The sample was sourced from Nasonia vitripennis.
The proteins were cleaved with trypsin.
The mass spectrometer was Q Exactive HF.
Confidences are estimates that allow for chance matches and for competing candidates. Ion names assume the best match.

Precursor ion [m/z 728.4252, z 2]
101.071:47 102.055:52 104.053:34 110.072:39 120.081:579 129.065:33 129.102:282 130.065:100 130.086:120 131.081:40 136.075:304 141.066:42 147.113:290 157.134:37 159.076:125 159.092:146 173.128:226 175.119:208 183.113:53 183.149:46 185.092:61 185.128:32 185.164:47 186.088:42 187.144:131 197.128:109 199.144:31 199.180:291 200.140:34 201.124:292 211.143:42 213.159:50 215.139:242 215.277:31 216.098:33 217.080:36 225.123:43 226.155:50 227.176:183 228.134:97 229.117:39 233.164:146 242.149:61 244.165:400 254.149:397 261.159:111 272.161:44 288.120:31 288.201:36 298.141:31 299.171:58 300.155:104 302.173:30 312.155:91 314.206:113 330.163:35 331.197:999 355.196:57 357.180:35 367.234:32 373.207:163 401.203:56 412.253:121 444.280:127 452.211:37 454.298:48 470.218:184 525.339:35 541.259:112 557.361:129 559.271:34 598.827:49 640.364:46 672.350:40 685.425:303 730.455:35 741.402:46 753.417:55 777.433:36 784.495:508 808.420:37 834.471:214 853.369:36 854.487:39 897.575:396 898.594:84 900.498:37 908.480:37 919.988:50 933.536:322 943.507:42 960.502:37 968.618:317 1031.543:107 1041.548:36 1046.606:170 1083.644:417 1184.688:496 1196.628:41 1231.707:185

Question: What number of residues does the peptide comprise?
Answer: 14 residues in total.

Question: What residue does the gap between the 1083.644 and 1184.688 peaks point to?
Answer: Difference 101.044, in line with threonine (T) (residue mass 101.048).

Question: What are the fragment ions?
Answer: y1 147.113, y2 244.165, y3 331.197, y4 444.280, y5 557.361, y6 685.425, y7 784.495, y8 897.575, y9 968.618, y10 1083.644, y11 1184.688, b2 159.076, b3 272.161, b4 373.207, b6 559.271, b7 672.350, y1-H2O 129.102, y1-NH3 130.086, y2-H2O 226.155, b2-H2O 141.066, b3-H2O 254.149, b4-H2O 355.196, b6-H2O 541.259, b8-H2O 753.417, a2 131.081, AL-CO internal 157.134, SL-CO internal 173.128, SL-H2O internal 183.113, SP internal 185.092, AL internal 185.128, LV-CO internal 185.164, LT-CO internal 187.144, LT-H2O internal 197.128, IL-CO internal 199.180, VQ-CO internal 200.140, SL internal 201.124, LV internal 213.159, LT internal 215.139, TD internal 217.080, IL internal 227.176, VQ internal 228.134, QI internal 242.149, TDA internal 288.120, DAL internal 300.155, SLT internal 302.173, LTD-H2O internal 312.155, ILS internal 314.206, LTD internal 330.163, LTDA internal 401.203, ALVQ internal 412.253, LVQI internal 454.298, Imm-Q 101.071

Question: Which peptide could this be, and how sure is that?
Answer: ASLTDALVQILSPK (0.99)

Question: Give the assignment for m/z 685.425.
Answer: Assignment for m/z 685.425: y6, i.e. the last 6 residues (QILSPK), charge 1+.

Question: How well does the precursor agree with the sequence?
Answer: Calculation gives m/z 728.4245, hence an error of +1.0 ppm.